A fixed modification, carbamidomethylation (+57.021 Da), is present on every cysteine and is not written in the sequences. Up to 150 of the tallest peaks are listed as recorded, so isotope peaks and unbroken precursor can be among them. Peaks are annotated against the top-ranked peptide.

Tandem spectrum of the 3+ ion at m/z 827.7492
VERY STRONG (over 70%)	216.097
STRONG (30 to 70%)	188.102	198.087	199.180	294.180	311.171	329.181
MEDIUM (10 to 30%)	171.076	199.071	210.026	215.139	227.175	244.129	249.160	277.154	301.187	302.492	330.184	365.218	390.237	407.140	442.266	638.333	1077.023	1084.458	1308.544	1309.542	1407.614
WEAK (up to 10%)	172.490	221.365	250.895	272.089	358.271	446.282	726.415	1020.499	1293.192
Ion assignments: 294.180 y2 +FK; 365.218 y3 +A; 638.333 y5 +CL; 1084.458 y9; 1308.544 y11 +SH; 1407.614 y12 +V; 1020.499 y17^2; 1077.023 y18^2 +I; 216.097 b2 +NT; 329.181 b3 +L; 442.266 b4 +I; 277.154 y2-NH3; 198.087 b2-H2O; 199.071 b2-NH3; 311.171 b3-H2O; 188.102 a2; 301.187 a3; 199.180 LI-CO internal; 215.139 TL internal; 227.175 LI internal; 244.129 DK internal; 390.237 IIY internal; 330.184 b3 isotope; 1309.542 y11 isotope
Proposed peptide: NTLIIYLDKVSHSEDDCLAFK
Confidence in the match: 0.90
Mods: only the fixed ones | Theoretical neutral mass: 2480.2257 Da | Error: +0.0 ppm | Backbone bonds with an ion: 9 of 20 | From protein: Complement C3 (C3, P01024) | Residues: 1442-1462 | Order not fixed by the main ion series: N1-T2, I5-K9, S11-H12, S13-D16, C17-L18, F20-K21

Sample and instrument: Species of origin: Homo sapiens. The sample: material: Achilles tendon biopsy; clinical group: acute Achilles tendon rupture; method: C18 nanoLC, Q Exactive HF, data-dependent HCD. Digested with trypsin. The fragmentation method was HCD.